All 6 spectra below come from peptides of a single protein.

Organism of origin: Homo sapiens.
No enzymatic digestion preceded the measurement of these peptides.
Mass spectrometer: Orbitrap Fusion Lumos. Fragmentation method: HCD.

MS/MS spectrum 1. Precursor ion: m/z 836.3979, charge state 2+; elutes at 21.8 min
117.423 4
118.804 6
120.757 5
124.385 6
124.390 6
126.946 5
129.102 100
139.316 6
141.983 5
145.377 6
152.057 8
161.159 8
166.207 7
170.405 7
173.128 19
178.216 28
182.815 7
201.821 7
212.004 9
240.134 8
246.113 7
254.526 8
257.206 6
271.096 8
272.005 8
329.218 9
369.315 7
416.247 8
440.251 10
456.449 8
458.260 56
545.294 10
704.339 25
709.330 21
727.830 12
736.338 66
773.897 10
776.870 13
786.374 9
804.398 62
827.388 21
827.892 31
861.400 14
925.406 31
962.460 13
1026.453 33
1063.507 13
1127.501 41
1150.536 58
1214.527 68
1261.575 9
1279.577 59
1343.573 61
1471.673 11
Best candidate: SLKESTTSEQSARM[+15.9949]T
Conf.: 99%
Peak identities: {"a2": 173.13, "b3": 329.22, "b4-H2O": 440.25, "b4": 458.26, "b5": 545.29, "y13-CH4SO++": 704.34, "y6": 709.33, "y13-NH3++": 727.83, "y13++": 736.34, "b14++": 776.87, "prec-CH4SO++": 804.40, "prec-H2O++": 827.39, "prec-H2O++ 13C": 827.89, "y8": 925.41, "y9-CH4SO": 962.46, "y9": 1026.45, "y10-CH4SO": 1063.51, "y10": 1127.50, "y11-CH4SO": 1150.54, "y11": 1214.53, "y12-CH4SO": 1279.58, "y12": 1343.57, "y13": 1471.67}

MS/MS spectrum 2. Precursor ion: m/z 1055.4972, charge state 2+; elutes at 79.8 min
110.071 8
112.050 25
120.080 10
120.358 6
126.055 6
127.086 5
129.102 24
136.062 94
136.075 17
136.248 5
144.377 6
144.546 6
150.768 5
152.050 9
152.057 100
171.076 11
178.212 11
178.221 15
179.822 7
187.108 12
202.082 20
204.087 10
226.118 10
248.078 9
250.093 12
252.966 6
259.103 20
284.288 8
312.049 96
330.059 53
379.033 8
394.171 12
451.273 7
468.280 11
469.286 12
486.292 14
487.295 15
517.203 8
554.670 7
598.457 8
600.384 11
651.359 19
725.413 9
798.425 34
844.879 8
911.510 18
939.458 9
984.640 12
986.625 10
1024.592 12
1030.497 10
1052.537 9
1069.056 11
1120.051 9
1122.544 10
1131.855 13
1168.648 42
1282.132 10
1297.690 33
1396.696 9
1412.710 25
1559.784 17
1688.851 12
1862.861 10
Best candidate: NSGYEFDEGSIIFNKFRS
Conf.: 99%
Peak identities: {"imm F": 120.08, "imm Y": 136.08, "b2": 202.08, "b3": 259.10, "y5": 651.36, "y6": 798.43, "y7": 911.51, "y8": 1024.59, "y10": 1168.65, "y11": 1297.69, "y12": 1412.71, "y13": 1559.78}

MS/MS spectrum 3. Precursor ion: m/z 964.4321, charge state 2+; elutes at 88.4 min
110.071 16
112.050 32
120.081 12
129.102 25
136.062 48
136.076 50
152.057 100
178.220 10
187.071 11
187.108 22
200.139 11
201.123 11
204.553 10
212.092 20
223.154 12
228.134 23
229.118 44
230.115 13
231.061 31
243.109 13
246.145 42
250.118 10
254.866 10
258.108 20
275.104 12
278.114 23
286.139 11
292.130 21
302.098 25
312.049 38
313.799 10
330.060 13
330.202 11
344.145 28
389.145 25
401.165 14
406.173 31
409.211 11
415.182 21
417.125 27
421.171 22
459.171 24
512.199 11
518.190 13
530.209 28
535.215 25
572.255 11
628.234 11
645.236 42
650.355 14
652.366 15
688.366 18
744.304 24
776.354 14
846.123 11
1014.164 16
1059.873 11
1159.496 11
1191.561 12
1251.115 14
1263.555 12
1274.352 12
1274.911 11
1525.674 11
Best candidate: DDIDADVLQNYQEYNL
Conf.: 99%
Peak identities: {"imm Y": 136.08, "y2-H2O": 228.13, "y2-NH3": 229.12, "b2": 231.06, "y2": 246.15, "internal ADV": 286.14, "internal DAD": 302.10, "b3": 344.15, "internal DADV": 401.17, "internal QNY": 406.17, "y3": 409.21, "internal DIDA": 415.18, "internal YQE": 421.17, "b4": 459.17, "b5-H2O": 512.20, "b5": 530.21, "internal NYQE": 535.22, "b6": 645.24, "b7": 744.30}

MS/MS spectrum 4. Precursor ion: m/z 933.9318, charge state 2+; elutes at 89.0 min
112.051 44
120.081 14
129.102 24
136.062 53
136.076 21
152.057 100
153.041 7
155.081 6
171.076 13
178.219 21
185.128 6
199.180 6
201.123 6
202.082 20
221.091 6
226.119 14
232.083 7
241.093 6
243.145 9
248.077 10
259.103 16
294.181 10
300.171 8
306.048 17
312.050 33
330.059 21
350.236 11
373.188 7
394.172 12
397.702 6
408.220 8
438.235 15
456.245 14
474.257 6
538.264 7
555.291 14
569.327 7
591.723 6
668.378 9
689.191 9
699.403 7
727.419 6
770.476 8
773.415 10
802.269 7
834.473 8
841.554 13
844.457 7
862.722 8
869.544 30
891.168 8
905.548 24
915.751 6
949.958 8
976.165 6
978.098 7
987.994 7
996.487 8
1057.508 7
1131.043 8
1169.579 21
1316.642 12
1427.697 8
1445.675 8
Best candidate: NSGYEFDEGSIIFNKF
Conf.: 99%
Peak identities: {"imm F": 120.08, "imm Y": 136.08, "b2": 202.08, "b3-H2O": 241.09, "b3": 259.10, "y2": 294.18, "y3": 408.22, "y4-NH3": 538.26, "y4": 555.29, "y5": 668.38, "y10": 1169.58, "y11": 1316.64, "y12-H2O": 1427.70, "y12": 1445.68}

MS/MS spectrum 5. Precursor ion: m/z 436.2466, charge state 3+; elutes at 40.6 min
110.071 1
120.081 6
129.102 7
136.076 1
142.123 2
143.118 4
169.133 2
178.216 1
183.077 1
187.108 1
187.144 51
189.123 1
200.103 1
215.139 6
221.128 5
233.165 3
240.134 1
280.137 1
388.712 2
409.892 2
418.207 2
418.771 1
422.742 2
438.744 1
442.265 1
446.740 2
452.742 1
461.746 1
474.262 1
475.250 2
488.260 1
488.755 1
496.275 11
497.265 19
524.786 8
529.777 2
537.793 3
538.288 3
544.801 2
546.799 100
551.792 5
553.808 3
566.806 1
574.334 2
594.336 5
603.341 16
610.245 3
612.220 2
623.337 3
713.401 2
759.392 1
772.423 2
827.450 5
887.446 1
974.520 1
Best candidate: TLTFNRTRQAV
Conf.: 99%
Peak identities: {"imm F": 120.08, "a2": 187.14, "y2": 189.12, "internal QA": 200.10, "b2": 215.14, "y7++": 422.74, "y8++": 496.28, "y9-H2O++": 537.79, "y9-NH3++": 538.29, "y9++": 546.80, "y5": 574.33, "y10-H2O++": 594.34, "y10++": 603.34, "y6-NH3": 713.40, "y7-NH3": 827.45, "y8-NH3": 974.52}

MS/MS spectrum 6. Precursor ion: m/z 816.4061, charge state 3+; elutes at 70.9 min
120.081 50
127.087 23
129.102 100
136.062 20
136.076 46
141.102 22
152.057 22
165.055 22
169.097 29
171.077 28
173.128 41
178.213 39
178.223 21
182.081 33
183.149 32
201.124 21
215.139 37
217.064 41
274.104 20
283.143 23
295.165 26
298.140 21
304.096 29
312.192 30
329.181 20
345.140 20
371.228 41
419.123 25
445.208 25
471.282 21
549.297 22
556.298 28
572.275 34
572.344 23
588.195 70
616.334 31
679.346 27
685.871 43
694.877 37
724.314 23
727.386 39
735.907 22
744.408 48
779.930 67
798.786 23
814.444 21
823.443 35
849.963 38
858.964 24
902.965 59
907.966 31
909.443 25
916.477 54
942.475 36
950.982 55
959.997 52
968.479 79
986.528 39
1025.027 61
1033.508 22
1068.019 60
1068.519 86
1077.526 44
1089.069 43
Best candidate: KTEEKPIFSLNTVASADSM[+15.9949]SIY
Conf.: 99%
Peak identities: {"imm F": 120.08, "imm Y": 136.08, "y1": 182.08, "internal SAD": 274.10, "y2": 295.17, "internal LNT": 329.18, "internal ASAD": 345.14, "b5": 616.33, "b12-H2O++": 685.87, "b12++": 694.88, "b13++": 744.41, "b14++": 779.93, "b15-H2O++": 814.44, "b15++": 823.44, "b16-H2O++": 849.96, "b16++": 858.96, "b17-NH3++": 907.97, "b17++": 916.48, "b18-H2O++": 950.98, "b18++": 960.00, "b19++": 1033.51, "b20-H2O++": 1068.02, "b20-NH3++": 1068.52}

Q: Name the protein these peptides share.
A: ATP synthase F(1) complex subunit gamma, mitochondrial (ATP5F1C, P36542).

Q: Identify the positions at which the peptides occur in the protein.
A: NSGYEFDEGSIIFNKF (175-190), NSGYEFDEGSIIFNKFRS (175-192), KTEEKPIFSLNTVASADSMSIY (197-218), DDIDADVLQNYQEYNL (219-234), SLKESTTSEQSARMT (241-255), TLTFNRTRQAV (272-282).

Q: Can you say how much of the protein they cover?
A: Out of 298 residues, 82; that is 28%.